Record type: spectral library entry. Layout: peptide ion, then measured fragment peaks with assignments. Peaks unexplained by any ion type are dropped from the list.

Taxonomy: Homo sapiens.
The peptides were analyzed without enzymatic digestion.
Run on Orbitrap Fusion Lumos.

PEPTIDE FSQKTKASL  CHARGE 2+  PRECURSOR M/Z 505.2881
• 101.0709, 3 (imm(Q))
• 120.0806, 26 (imm(F))
• 132.1018, 7 (y1)
• 159.0763, 2 (internal AS)
• 207.1124, 11 (a2)
• 216.0974, 3 (internal SQ)
• 219.1336, 11 (y2)
• 230.1492, 2 (internal KT)
• 235.1075, 4 (b2)
• 345.1571, 2 (b3-H2O)
• 379.2310, 3 (y7-H2O^2)
• 379.7242, 10 (y7-NH3^2)
• 519.3125, 12 (y5)
• 647.4049, 15 (y6)
• 758.4451, 3 (y7-NH3)
• 791.4434, 3 (b7)
• 862.5050, 42 (y8)
• 878.4723, 13 (b8)
• 1009.5643, 100 (precursor)
Chance of being right: 0.99

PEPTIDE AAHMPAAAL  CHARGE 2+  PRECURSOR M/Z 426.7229
• 110.0714, 19 (imm(H))
• 115.0863, 9 (a2)
• 132.1019, 92 (y1)
• 143.0815, 8 (b2)
• 203.1386, 44 (y2)
• 240.1350, 3 (internal PAA)
• 241.1105, 3 (internal HM-CO)
• 262.1288, 3 (b3-H2O)
• 269.1056, 12 (internal HM)
• 280.1399, 100 (b3)
• 290.1388, 3 (b6^2)
• 311.1699, 4 (internal PAAA)
• 340.1422, 11 (internal AHM)
• 383.1861, 26 (a4)
• 411.1799, 82 (b4)
• 437.1957, 16 (internal AHMP)
• 508.2325, 23 (b5)
• 579.2675, 26 (b6)
• 622.3134, 16 (a7)
• 650.3073, 98 (b7)
• 693.3488, 8 (a8)
• 721.3419, 34 (b8)
Chance of being right: 0.99